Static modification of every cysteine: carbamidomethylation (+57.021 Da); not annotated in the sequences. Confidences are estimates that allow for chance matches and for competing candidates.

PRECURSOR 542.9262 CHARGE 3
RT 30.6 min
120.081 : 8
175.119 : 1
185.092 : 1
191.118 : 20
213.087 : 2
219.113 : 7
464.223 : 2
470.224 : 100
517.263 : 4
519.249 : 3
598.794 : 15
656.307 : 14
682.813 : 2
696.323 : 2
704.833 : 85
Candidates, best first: {"AFPDYSSYVRHER": "90%"}
Precursor error: -1.2 ppm | Share of listed intensity explained: 99% | Measured neutral mass: 1625.757 Da
Marked peaks: 175.119 [y1], 517.263 [y8²⁺], 598.794 [y9²⁺], 656.307 [y10²⁺], 704.833 [y11²⁺], 470.224 [y11³⁺], 519.249 [y12³⁺], 219.113 [b2], 696.323 [y11-NH3²⁺], 191.118 [a2], 185.092 [internal PD-CO], 213.087 [internal PD], 120.081 [immonium F]

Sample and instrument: Conditions of this sample: run type: standard. The data were collected using HCD fragmentation. These are synthetic peptides, not a digest.